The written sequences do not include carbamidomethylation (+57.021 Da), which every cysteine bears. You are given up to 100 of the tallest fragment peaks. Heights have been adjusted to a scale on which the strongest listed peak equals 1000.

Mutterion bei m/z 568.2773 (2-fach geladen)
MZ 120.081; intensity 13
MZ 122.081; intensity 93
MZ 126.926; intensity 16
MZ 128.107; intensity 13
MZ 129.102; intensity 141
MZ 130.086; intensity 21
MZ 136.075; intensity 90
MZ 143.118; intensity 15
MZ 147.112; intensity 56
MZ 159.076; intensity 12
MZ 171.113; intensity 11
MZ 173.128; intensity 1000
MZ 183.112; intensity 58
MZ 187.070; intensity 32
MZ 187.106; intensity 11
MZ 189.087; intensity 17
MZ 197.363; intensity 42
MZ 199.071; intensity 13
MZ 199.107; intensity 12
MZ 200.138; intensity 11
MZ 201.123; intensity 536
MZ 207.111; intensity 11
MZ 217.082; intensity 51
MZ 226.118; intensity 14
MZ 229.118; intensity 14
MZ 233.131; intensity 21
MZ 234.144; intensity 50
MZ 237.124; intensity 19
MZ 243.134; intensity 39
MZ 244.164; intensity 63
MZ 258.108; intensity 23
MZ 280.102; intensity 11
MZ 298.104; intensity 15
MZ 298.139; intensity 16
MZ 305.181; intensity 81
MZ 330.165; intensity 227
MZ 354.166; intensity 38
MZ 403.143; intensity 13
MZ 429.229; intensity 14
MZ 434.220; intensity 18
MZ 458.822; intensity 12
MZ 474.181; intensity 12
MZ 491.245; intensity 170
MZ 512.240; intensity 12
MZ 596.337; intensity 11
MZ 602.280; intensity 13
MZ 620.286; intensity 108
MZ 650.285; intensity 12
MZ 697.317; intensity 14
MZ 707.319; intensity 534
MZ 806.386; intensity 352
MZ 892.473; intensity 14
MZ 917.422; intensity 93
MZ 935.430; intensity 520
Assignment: SLEVSEGEASK (very high, 99%)
Modified residues: none
Theoretical neutral mass: 1134.5404 Da
Precursor error: -0.4 ppm
Share of listed intensity explained: 88%
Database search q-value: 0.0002
Source protein: Tropomyosin isoforms a/b/d/f (lev-11, A0A2B4T0Y9)
Residues: 164-174
Observed mass: 1134.540 Da
Stretches of unproven order: S1-L2
Fragment assignments: y_1 at 147.112, y_2 at 234.144, y_3 at 305.181, y_4 at 434.220, y_5 at 491.245, y_6 at 620.286, y_7 at 707.319, y_7²⁺ at 354.166, y_8 at 806.386, y_9 at 935.430, b_2 at 201.123, b_3 at 330.165, b_4 at 429.229, y_1-H2O at 129.102, y_1-NH3 at 130.086, y_6-H2O at 602.280, y_9-H2O at 917.422, b_2-H2O at 183.112, a_2 at 173.128, internal AS at 159.076, internal EG at 187.070, internal VS at 187.106, internal SE-CO at 189.087, internal SE-H2O at 199.071, internal SE at 217.082, internal EV at 229.118, internal LE at 243.134, internal GEA at 258.108, internal SEGE at 403.143

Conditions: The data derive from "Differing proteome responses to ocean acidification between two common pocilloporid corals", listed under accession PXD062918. Origin (species): Stylophora pistillata. The study asks how two pocilloporid corals, Stylophora pistillata and Pocillopora damicornis, adjust their proteomes to ocean acidification. Colonies were kept for about two months in seawater at control (~480 ppm), moderate (~940 ppm) or high (~2800 ppm) pCO2, and whole-body tissue was analysed by label-free quantitative proteomics with three or more replicates per species and treatment. Recorded for this sample: material: whole body tissue; treatment: seawater pCO2 ~940 ppm; time: 62 days; medium: seawater at 28 C; method: Q Exactive HF, label-free. The digesting enzyme was trypsin. The method of fragmentation was HCD.